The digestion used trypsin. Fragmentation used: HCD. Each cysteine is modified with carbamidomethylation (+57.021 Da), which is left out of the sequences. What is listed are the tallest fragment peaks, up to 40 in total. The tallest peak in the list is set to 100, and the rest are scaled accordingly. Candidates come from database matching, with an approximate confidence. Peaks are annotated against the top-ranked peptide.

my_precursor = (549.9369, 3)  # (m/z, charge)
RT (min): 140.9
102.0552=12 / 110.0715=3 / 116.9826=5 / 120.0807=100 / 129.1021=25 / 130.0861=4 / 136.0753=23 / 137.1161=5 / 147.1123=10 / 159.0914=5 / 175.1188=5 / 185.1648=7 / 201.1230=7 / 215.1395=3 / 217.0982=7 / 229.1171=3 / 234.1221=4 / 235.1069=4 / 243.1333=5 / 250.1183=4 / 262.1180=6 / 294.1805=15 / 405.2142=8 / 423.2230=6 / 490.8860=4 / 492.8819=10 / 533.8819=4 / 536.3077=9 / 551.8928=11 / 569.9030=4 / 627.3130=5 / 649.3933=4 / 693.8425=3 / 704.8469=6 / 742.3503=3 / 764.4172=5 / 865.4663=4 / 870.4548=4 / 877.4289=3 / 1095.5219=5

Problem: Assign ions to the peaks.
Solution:
y1	147.1123
y2	294.1805
y3	423.2230
y4	536.3077
y5	649.3933
y6	764.4172
y7	865.4663
y9	1095.5219
y11(2+)	693.8425
b2	262.1180
y1-18	129.1021
y1-17	130.0861
y3-18	405.2142
a2	234.1221
internal DL-28	201.1230
internal IE-28	215.1395
internal DL	229.1171
internal IE	243.1333
Imm-E	102.0552
Imm-F	120.0807
Imm-Y	136.0753

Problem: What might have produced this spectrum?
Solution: FNYKDN[Deamidated]TDLIEFK
How sure: 99%

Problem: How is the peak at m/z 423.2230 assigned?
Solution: The peak at m/z 423.2230 is assigned to y3, which represents the last 3 residues (EFK), charge 1+.

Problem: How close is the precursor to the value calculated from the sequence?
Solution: From the calculated m/z, 549.9349, an error of +3.7 ppm follows.

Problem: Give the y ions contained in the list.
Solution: y1, y2, y3, y4, y5, y6, y7, y9 and y11.

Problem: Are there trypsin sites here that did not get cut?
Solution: 1 left uncut: after K4.